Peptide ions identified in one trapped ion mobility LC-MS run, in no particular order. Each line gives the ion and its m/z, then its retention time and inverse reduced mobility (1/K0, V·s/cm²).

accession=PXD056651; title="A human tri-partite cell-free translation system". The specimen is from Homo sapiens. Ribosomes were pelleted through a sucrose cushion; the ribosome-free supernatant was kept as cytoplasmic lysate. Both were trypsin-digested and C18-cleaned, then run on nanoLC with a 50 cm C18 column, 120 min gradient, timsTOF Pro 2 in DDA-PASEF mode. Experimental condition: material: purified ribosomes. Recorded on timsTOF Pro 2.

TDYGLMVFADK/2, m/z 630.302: 79.6 min, 1/K0 0.915
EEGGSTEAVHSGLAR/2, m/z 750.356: 19.2 min, 1/K0 0.999
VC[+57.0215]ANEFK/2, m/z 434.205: 19.8 min, 1/K0 0.772
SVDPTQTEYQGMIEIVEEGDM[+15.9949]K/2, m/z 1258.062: 90.3 min, 1/K0 1.266
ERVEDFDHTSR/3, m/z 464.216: 16.1 min, 1/K0 0.761
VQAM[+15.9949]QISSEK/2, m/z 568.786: 14.9 min, 1/K0 0.879
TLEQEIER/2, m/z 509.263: 33.6 min, 1/K0 0.854
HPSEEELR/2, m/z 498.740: 10.9 min, 1/K0 0.841
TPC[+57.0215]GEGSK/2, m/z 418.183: 4.8 min, 1/K0 0.741
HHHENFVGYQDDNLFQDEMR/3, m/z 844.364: 58.9 min, 1/K0 0.933
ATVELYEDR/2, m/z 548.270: 37.8 min, 1/K0 0.865
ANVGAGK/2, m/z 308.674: 4.4 min, 1/K0 0.649
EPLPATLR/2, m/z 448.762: 44.1 min, 1/K0 0.770
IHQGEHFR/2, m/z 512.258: 9.0 min, 1/K0 0.841
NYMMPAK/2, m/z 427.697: 28.5 min, 1/K0 0.761
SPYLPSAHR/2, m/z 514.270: 22.9 min, 1/K0 0.850
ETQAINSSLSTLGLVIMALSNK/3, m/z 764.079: 105.6 min, 1/K0 1.016
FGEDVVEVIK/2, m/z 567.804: 70.3 min, 1/K0 0.863
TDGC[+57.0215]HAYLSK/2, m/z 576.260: 14.1 min, 1/K0 0.887
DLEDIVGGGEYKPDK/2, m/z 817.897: 60.4 min, 1/K0 1.016
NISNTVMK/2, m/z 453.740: 24.0 min, 1/K0 0.797
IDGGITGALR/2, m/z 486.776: 47.6 min, 1/K0 0.809
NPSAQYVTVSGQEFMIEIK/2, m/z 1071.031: 90.1 min, 1/K0 1.192
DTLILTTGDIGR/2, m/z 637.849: 72.3 min, 1/K0 0.935
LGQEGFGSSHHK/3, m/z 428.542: 10.7 min, 1/K0 0.723
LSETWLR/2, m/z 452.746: 51.7 min, 1/K0 0.791
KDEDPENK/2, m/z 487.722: 2.5 min, 1/K0 0.760
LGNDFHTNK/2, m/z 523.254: 14.5 min, 1/K0 0.834
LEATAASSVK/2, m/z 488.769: 19.9 min, 1/K0 0.831
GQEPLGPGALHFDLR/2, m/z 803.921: 75.7 min, 1/K0 1.056
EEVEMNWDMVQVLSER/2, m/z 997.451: 101.0 min, 1/K0 1.156
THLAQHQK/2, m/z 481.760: 1.0 min, 1/K0 0.810
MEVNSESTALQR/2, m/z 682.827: 33.4 min, 1/K0 0.962
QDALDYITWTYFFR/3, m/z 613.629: 105.2 min, 1/K0 0.876
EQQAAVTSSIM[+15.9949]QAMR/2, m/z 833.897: 55.1 min, 1/K0 1.034
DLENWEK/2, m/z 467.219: 39.5 min, 1/K0 0.790
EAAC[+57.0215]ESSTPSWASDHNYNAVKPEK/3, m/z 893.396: 39.4 min, 1/K0 0.994
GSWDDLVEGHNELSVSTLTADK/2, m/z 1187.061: 84.0 min, 1/K0 1.273
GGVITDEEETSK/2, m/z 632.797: 22.0 min, 1/K0 0.902
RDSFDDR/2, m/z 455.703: 9.6 min, 1/K0 0.787
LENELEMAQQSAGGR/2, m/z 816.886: 48.1 min, 1/K0 1.019
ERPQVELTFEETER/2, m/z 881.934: 54.3 min, 1/K0 1.076